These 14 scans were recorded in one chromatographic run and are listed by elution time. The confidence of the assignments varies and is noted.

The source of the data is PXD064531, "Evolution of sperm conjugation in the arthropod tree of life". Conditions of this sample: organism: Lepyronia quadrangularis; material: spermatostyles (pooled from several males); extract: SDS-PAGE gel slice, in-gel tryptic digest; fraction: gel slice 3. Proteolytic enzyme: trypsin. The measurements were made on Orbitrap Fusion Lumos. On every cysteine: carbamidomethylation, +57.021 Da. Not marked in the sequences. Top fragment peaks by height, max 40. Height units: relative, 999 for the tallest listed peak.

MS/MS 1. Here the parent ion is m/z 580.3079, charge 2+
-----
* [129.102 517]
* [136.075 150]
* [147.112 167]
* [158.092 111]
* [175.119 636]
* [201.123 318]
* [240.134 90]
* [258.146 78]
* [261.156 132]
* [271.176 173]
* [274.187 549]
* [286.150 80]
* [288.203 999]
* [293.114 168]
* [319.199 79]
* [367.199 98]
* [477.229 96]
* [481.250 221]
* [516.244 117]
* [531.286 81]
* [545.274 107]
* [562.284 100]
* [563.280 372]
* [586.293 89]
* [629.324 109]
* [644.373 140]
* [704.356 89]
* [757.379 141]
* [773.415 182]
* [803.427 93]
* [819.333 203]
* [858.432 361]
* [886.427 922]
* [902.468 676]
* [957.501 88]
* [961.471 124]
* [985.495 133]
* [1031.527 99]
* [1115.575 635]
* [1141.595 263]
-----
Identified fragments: none made
Assignment: no confident match
Precursor neutral mass: 1158.601 Da

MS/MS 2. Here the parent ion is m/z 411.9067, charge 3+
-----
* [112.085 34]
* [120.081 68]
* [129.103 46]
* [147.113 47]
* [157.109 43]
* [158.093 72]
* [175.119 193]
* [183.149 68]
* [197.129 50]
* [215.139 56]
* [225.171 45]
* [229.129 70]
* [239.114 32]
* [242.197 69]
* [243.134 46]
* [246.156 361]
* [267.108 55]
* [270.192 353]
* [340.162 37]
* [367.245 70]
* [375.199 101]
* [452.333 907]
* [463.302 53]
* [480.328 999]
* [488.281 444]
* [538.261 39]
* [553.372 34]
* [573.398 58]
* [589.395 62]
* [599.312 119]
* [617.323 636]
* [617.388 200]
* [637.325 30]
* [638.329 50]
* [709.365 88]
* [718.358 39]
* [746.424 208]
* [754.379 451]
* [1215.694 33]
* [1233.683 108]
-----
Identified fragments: none made
Assignment: unknown
Precursor neutral mass: 1232.698 Da

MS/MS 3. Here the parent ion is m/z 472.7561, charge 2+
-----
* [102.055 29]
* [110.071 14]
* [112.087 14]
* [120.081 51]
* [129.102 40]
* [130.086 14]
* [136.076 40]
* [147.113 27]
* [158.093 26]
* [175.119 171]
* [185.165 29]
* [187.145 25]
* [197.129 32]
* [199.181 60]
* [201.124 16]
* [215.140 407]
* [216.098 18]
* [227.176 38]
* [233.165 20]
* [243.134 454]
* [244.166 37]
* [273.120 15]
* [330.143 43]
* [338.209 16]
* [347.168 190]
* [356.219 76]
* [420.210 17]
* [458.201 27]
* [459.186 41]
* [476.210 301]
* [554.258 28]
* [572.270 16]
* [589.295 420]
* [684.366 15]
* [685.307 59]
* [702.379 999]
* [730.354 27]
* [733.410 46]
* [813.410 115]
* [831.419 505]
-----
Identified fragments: 175.119: y1 +R, 476.210: y4 +DAD, 589.295: y5 +I, 702.379: y6 +L, 831.419: y7 +E, 243.134: b2 +LE, 356.219: b3 +L, 158.093: y1-NH3, 273.120: y2-NH3, 458.201: y4-H2O, 459.186: y4-NH3, 572.270: y5-NH3, 684.366: y6-H2O, 813.410: y7-H2O, 338.209: b3-H2O, 215.140: a2, 199.181: internal LI-CO, 227.176: internal LI, 102.055: imm(E), 112.087: imm(R-NH3)
Assignment: LELIDADR, probability 0.99
Theoretical neutral mass: 943.4975 Da
Explained intensity: 83%
Precursor neutral mass: 943.498 Da

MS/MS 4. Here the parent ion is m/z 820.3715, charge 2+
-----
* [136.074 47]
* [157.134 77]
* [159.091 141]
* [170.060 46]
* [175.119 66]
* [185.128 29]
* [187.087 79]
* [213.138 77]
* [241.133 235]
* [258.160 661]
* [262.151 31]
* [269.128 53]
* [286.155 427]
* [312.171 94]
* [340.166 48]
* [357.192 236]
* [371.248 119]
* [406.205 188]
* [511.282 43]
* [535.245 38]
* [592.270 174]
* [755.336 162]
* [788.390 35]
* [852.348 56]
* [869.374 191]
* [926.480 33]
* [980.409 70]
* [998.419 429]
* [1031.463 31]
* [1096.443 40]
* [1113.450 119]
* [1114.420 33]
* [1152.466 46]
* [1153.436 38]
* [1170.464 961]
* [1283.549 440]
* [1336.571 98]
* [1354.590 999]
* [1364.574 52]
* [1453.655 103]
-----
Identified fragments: none made
Assignment: unassigned
Precursor neutral mass: 1638.728 Da

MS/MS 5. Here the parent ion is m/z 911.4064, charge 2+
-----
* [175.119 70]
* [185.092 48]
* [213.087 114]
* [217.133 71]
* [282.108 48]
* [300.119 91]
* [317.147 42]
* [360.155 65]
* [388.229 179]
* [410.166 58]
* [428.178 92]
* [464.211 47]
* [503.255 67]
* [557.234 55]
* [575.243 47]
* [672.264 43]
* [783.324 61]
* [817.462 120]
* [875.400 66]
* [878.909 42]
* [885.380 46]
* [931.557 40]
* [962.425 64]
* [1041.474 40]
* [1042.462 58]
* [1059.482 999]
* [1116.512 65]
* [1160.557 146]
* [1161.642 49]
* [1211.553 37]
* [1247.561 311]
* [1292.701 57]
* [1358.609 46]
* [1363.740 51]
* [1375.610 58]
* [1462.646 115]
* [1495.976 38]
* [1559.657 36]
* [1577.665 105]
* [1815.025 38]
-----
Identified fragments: 175.119: y1 +R, 388.229: y3 +NV, 503.255: y4 +D, 962.425: y8, 1059.482: y9 +P, 1247.561: y11 +ST, 1375.610: y12 +Q, 1462.646: y13 +S, 1577.665: y14 +D, 360.155: b3 +FPD, 575.243: b5 +SQ, 1041.474: y9-H2O, 1042.462: y9-NH3, 1358.609: y12-NH3, 1559.657: y14-H2O, 557.234: b5-H2O, 217.133: a2, 185.092: internal PD-CO, 213.087: internal PD, 282.108: internal PDS-H2O, 300.119: internal PDS, 428.178: internal PDSQ
Assignment: FPDSQSTPAGW(ox)EDNVR, probability 0.50; FPDSQSTP(ox)AGWEDNVR, probability 0.20
The peaks do not settle the modification site.
Precursor neutral mass: 1820.798 Da

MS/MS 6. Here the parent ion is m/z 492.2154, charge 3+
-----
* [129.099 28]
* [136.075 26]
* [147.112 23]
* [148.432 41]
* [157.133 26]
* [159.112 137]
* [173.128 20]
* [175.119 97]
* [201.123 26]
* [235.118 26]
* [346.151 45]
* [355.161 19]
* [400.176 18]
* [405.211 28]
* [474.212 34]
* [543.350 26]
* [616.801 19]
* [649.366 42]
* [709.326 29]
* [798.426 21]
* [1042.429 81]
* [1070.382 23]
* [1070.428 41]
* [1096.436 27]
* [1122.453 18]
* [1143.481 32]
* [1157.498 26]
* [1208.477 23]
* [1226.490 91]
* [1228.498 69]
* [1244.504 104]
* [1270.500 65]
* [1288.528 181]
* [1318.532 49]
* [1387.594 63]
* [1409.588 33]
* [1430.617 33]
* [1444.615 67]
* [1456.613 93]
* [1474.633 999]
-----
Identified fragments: 175.119: y1 +R, 405.211: y3 +TE, 1157.498: y10, 1288.528: y11 +M, 1387.594: y12 +V, 1070.428: b10, 159.112: a2, 1042.429: a10, 1474.633: precursor
Assignment: SVMNFPIGGETER with a calcium ion in place of two protons (+37.947 Da) (unlocalised), probability 0.30
Precursor neutral mass: 1473.624 Da

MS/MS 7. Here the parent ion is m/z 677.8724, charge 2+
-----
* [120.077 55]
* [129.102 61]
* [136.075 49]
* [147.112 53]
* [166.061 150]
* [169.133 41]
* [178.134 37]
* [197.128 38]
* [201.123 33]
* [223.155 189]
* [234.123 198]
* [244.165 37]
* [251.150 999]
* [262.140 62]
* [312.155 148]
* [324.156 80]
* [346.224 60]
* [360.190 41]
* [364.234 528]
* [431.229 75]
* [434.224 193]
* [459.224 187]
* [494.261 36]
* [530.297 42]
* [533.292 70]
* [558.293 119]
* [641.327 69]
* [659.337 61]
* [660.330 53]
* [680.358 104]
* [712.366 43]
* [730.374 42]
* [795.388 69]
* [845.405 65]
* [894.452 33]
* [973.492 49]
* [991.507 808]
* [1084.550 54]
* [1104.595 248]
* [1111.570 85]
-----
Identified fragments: none made
Assignment: none found
Precursor neutral mass: 1353.730 Da

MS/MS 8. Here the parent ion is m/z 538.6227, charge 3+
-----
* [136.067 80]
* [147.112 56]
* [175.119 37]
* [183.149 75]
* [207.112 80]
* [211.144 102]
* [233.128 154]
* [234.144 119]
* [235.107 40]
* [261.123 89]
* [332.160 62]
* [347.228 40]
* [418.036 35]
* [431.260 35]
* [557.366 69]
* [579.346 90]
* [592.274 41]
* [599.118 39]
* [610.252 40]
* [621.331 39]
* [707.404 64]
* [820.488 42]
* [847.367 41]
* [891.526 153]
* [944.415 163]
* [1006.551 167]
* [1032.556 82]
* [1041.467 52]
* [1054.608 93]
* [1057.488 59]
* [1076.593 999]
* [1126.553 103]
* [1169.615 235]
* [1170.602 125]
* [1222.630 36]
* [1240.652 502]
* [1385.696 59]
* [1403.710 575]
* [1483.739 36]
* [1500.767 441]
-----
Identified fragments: none made
Assignment: not identified
Precursor neutral mass: 1612.846 Da

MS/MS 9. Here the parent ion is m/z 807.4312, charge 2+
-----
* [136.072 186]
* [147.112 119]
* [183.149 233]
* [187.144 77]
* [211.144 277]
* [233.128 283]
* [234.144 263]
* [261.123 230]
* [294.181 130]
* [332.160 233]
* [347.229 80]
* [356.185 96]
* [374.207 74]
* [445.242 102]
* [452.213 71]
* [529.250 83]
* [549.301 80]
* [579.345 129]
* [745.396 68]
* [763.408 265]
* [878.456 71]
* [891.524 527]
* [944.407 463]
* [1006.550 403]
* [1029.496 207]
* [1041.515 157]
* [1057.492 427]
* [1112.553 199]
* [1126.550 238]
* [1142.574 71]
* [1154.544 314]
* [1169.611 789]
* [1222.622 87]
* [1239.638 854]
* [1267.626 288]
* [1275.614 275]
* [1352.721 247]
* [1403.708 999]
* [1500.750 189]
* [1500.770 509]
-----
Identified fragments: 147.112: y1 +K, 234.144: y2 +S, 347.229: y3 +I, 1006.550: y9, 1169.611: y10 +Y, 1403.708: y12 +YA, 1500.770: y13 +P, 211.144: b2 +LP, 374.207: b3 +Y, 445.242: b4 +A, 1057.492: b9, 1154.544: b10 +P, 1267.626: b11 +I, 183.149: a2, 1029.496: a9, 1126.550: a10, 1239.638: a11, 233.128: internal PY-CO, 261.123: internal PY, 332.160: internal PYA
Assignment: LPYAYDALQPIISK, carrying a sodium ion in place of a proton (+21.982 Da) at an undetermined site, probability 0.90
Precursor neutral mass: 1612.848 Da

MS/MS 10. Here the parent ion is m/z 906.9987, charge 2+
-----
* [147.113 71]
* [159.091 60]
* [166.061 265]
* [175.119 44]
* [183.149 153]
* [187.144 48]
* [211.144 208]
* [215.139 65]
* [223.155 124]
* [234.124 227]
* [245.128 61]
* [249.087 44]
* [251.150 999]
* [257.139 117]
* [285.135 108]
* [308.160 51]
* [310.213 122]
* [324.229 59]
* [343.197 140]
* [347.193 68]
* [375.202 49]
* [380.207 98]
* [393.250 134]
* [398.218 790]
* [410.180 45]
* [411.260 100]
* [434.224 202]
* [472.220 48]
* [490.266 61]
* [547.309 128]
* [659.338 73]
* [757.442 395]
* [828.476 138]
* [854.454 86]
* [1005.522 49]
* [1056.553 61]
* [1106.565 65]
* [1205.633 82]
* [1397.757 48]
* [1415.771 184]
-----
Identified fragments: 147.113: y1 +K, 347.193: y3 +AE, 434.224: y4 +S, 547.309: y5 +I, 1106.565: y10, 1205.633: y11 +V, 1415.771: y13 +PL, 251.150: b2 +IH, 398.218: b3 +F, 1397.757: y13-H2O, 380.207: b3-H2O, 223.155: a2, 183.149: internal PL-CO, 211.144: internal PL, 245.128: internal FP, 257.139: internal HF-CO, 285.135: internal HF, 310.213: internal PLV
Assignment: IHFPLVT(fo)YAPVISAEK, probability 0.30
Precursor neutral mass: 1811.983 Da

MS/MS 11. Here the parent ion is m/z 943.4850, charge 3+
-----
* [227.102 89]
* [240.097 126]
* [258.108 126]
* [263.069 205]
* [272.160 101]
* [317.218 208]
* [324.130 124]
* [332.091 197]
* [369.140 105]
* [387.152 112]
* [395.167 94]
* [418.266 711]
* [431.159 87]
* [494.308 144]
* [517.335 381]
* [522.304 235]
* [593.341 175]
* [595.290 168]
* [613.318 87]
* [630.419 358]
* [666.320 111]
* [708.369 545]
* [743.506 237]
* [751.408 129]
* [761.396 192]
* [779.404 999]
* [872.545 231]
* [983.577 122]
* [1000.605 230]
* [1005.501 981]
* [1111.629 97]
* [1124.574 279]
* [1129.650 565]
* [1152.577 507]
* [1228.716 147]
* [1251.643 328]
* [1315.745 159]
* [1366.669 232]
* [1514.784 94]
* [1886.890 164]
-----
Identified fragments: 317.218: y3 +GIK, 418.266: y4 +T, 517.335: y5 +V, 630.419: y6 +L, 743.506: y7 +I, 872.545: y8 +E, 1000.605: y9 +Q, 1129.650: y10 +E, 1228.716: y11 +V, 1315.745: y12 +S, 1152.577: b11, 1251.643: b12 +V, 1366.669: b13 +D, 983.577: y9-NH3, 1111.629: y10-H2O, 1124.574: a11, 227.102: internal PE, 240.097: internal EQ-H2O, 258.108: internal EQ, 263.069: internal DM(ox), 272.160: internal TGI, 324.130: internal HAD, 369.140: internal EQE-H2O, 387.152: internal EQE, 395.167: internal HADA
Assignment: YAAIHADAPELVDM(ox)SVEQEILVTGIK, probability 0.75
Precursor neutral mass: 2827.433 Da

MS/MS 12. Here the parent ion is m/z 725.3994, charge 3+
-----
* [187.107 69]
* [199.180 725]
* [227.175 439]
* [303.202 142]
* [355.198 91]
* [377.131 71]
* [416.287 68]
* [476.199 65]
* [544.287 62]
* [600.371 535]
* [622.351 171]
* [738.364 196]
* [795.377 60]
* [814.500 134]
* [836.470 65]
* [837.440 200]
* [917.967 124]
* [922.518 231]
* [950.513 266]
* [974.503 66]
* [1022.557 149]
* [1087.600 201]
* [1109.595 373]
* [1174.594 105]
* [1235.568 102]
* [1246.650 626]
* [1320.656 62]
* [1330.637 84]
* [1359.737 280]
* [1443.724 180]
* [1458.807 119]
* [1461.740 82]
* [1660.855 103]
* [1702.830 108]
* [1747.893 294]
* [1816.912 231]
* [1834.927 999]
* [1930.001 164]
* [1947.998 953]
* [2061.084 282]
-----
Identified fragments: 303.202: y3 +GVK, 416.287: y4 +I, 600.371: y6 +PS, 814.500: y8 +TI, 1087.600: y10 +SW, 1660.855: y15, 1747.893: y16 +S, 1834.927: y17 +S, 917.967: y17++, 1947.998: y18 +I, 974.503: y18++, 2061.084: y19 +L, 227.175: b2 +LL, 738.364: b7, 837.440: b8 +V, 950.513: b9 +I, 544.287: b10++ +H, 1174.594: b11 +S, 1461.740: b13 +WT, 1816.912: y17-H2O, 1930.001: y18-H2O, 1022.557: y19-NH3++, 1443.724: b13-H2O, 199.180: a2, 922.518: a9, 355.198: internal PSIG
Assignment: LLISSSDVIHSWTIPSIGVK with a sodium ion in place of a proton (+21.982 Da); the site is not settled, probability 0.90
Precursor neutral mass: 2173.176 Da

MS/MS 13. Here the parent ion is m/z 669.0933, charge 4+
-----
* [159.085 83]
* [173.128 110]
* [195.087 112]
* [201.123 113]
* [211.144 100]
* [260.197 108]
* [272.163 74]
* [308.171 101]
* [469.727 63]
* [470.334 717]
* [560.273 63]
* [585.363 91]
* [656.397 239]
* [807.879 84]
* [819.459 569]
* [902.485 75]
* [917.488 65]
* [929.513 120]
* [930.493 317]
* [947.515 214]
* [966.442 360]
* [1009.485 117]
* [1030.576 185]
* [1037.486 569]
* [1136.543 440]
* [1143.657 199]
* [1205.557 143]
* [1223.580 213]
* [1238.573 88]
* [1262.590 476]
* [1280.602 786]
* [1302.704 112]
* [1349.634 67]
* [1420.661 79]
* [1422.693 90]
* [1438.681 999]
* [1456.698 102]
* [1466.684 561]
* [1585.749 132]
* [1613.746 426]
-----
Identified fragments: none made
Assignment: no confident match
Precursor neutral mass: 2672.344 Da

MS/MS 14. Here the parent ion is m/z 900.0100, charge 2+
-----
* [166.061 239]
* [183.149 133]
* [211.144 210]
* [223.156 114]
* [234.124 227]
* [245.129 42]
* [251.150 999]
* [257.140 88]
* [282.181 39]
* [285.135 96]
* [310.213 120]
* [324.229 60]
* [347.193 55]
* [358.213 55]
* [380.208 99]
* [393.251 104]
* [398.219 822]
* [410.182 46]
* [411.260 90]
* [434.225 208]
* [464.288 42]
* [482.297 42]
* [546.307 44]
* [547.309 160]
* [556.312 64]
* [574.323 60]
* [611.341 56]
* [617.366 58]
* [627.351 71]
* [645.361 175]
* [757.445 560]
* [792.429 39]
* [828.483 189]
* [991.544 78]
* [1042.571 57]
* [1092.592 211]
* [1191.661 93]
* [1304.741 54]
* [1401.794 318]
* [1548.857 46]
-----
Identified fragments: none made
Assignment: unidentified
Precursor neutral mass: 1798.005 Da